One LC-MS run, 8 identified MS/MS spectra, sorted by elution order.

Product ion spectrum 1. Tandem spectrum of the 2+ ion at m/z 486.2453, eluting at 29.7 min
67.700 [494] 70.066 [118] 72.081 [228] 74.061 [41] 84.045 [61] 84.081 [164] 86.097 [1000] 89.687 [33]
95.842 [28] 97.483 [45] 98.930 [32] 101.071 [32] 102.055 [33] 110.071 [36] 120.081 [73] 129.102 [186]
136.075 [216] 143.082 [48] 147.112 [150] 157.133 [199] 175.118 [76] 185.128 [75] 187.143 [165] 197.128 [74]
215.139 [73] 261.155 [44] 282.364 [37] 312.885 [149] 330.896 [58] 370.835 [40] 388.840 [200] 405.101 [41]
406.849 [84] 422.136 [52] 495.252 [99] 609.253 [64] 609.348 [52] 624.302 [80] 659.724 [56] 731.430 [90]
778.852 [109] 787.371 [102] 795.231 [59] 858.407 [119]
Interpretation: IAYESFNK
ID confidence: 0.99
Close rivals: none close
Chemical formula: C45H66N10O14
Error: +0.1 ppm
Bond coverage: 6 of 7
Protein match: Uncharacterized protein (GSPATT00015303001, A0DBJ1)
Residues the ladder does not order: S5-F6
Assigned peaks:
147.112	y1
261.155	y2
495.252	y4
624.302	y5
787.371	y6
858.407	y7
185.128	b2
129.102	y1-H2O
157.133	a2
84.045	immonium E-H2O
84.081	immonium K-NH3
86.097	immonium L/I
102.055	immonium E
120.081	immonium F
136.075	immonium Y

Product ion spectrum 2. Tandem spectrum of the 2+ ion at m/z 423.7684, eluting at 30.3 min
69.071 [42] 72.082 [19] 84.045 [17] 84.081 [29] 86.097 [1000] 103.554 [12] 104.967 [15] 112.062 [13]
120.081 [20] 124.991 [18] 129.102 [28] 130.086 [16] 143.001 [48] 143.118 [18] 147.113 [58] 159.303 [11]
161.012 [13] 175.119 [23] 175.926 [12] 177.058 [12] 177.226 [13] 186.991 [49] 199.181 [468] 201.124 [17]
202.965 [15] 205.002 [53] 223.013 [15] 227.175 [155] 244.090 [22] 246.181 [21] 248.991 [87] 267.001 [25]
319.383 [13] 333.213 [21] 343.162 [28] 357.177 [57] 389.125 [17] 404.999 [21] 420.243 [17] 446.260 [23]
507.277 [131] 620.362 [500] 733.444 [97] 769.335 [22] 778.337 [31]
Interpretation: ILLSSSVK
ID confidence: 0.98
Close rivals: none close
Chemical formula: C38H71N9O12
Error: +0.0 ppm
Bond coverage: 7 of 7
Residues the ladder does not order: none
Assigned peaks:
147.113	y1
246.181	y2
333.213	y3
420.243	y4
507.277	y5
620.362	y6
733.444	y7
227.175	b2
129.102	y1-H2O
130.086	y1-NH3
199.181	a2
201.124	int(LS)
72.082	immonium V
84.081	immonium K-NH3
86.097	immonium L/I

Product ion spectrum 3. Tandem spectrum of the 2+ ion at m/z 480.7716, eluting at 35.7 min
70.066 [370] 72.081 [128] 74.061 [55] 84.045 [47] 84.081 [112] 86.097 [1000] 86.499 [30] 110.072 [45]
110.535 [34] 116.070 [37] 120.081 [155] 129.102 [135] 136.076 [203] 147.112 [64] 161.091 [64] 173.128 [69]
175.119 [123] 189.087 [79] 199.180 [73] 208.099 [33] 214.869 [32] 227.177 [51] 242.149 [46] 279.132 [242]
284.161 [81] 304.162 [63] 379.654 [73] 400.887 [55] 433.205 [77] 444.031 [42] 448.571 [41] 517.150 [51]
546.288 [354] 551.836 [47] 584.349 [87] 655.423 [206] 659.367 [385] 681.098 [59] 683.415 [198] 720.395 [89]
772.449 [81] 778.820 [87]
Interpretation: TSILIEER
ID confidence: 0.99
Close rivals: none close
Chemical formula: C41H73N11O15
Error: -0.1 ppm
Bond coverage: 6 of 7
Protein match: Chromosome undetermined scaffold_124, whole genome shotgun sequence (GSPATT00025377001, A0BS08)
Residues the ladder does not order: T1-S2
Assigned peaks:
175.119	y1
304.162	y2
433.205	y3
546.288	y4
659.367	y5
772.449	y6
189.087	b2
284.161	b3-H2O
74.061	a1
161.091	a2
199.180	int(IL-CO)
227.177	int(IL)
84.045	immonium E-H2O
86.097	immonium L/I

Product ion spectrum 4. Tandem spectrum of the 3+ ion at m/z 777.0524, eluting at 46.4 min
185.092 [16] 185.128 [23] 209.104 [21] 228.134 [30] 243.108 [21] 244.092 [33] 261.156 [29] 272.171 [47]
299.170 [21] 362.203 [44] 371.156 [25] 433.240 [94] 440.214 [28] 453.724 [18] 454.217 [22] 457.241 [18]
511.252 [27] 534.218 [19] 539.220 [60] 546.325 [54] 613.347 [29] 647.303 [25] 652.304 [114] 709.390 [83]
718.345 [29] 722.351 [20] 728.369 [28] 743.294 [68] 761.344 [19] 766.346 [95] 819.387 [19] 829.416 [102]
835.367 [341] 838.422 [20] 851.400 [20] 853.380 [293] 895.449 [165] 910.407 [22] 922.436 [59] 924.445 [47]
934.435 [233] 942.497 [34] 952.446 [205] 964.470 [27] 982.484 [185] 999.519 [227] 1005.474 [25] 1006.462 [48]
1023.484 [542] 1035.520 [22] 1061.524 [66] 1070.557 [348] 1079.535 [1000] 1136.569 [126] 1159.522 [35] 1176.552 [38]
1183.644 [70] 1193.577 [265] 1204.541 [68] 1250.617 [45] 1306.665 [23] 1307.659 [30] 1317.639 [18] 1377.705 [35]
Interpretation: AHDSQINSVAINPSGEYIATGGK
ID confidence: 0.99
Close rivals: none close
Chemical formula: C99H157N29O36
Error: +0.3 ppm
Bond coverage: 17 of 22
Residues the ladder does not order: A1-H2, D3-Q5, G21-K23
Assigned peaks:
261.156	y3
362.203	y4
433.240	y5
546.325	y6
709.390	y7
838.422	y8
895.449	y9
982.484	y10
1079.535	y11
1193.577	y12
1306.665	y13
1377.705	y14
209.104	b2
539.220	b5
652.304	b6
766.346	b7
853.380	b8
952.446	b9
1023.484	b10
1136.569	b11
1250.617	b12
964.470	y10-H2O
1061.524	y11-H2O
1176.552	y12-NH3
835.367	b8-H2O
934.435	b9-H2O
1005.474	b10-H2O
1006.462	b10-NH3
185.092	int(PS)
185.128	int(AI)
228.134	int(IN)
299.170	int(AIN)
371.156	int(PSGE)
534.218	int(PSGEY)
647.303	int(PSGEYI)
1307.659	y13 13C
Further peaks fit a co-eluting peptide: GANEIAGLTDQNVPR/2 at m/z 777.90, with b3 243.108, y2 272.171, y6 728.369, y7 829.416, y8 942.497, y9 999.519, y10 1070.557, y11 1183.644

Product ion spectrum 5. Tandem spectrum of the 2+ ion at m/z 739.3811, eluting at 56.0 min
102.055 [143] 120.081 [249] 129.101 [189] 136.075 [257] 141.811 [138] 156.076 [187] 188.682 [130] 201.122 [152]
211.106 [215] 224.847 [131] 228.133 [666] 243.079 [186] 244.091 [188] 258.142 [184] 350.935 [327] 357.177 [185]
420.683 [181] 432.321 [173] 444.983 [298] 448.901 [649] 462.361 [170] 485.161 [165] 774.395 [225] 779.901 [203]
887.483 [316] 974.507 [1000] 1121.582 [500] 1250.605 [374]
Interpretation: INEFSIQELQEK
ID confidence: 0.90
Close rivals: none close
Chemical formula: C65H104N16O23
Error: +1.1 ppm
Bond coverage: 5 of 11
Protein match: Myb-like domain-containing protein (GSPATT00014237001, A0D8A3)
Residues the ladder does not order: I1-N2, Q7-K12
Assigned peaks:
774.395	y6
887.483	y7
974.507	y8
1121.582	y9
1250.605	y10
228.133	b2
357.177	b3
129.101	y1-H2O
258.142	y2-H2O
211.106	b2-NH3
201.122	int(SI)
244.091	int(NE)
102.055	immonium E
120.081	immonium F

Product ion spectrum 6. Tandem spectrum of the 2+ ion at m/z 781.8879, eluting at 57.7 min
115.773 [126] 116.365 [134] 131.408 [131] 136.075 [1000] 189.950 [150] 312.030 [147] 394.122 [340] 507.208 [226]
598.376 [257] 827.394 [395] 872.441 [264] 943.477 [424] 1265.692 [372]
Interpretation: DDYLLAVQTEGPNK
ID confidence: 0.90
Close rivals: none close
Chemical formula: C68H107N17O25
Error: -0.7 ppm
Bond coverage: 4 of 13
Protein match: leucine--tRNA ligase (GSPATT00004878001, A0BIY8)
Residues the ladder does not order: D1-Y3, V7-K14
Assigned peaks:
872.441	y8
943.477	y9
394.122	b3
507.208	b4
136.075	immonium Y

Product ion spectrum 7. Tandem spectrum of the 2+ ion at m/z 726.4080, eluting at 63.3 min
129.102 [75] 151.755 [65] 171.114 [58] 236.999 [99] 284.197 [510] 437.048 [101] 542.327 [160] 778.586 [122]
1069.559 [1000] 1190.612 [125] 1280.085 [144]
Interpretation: IGIVPDVDTPALNK
ID confidence: 0.90
Close rivals: none close
Chemical formula: C65H110N16O21
Error: -1.2 ppm
Bond coverage: 4 of 13
Protein match: Uncharacterized protein (GSPATT00004235001, A0BC74)
Residues the ladder does not order: I1-G2, P5-T9, P10-K14
Assigned peaks:
542.327	y5
1069.559	y10
171.114	b2
284.197	b3
129.102	y1-H2O

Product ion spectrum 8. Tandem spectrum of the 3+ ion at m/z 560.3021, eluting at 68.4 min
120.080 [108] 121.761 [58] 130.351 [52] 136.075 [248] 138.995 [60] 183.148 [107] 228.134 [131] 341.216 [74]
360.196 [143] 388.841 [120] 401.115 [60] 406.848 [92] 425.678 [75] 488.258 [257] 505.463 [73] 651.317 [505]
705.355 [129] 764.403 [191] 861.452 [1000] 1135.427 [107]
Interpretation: LNLSYNLPLYQGQR
ID confidence: 0.99
Close rivals: none close
Chemical formula: C76H119N21O22
Error: +0.4 ppm
Bond coverage: 8 of 13
Residues the ladder does not order: L1-N2, S4-N6, G12-R14
Assigned peaks:
360.196	y3
488.258	y4
651.317	y5
764.403	y6
861.452	y7
228.134	b2
341.216	b3
705.355	b6
136.075	immonium Y

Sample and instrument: The sample was prepared from Paramecium tetraurelia. Proteolysis was carried out with trypsin. The instrument in this experiment was timsTOF Pro 2.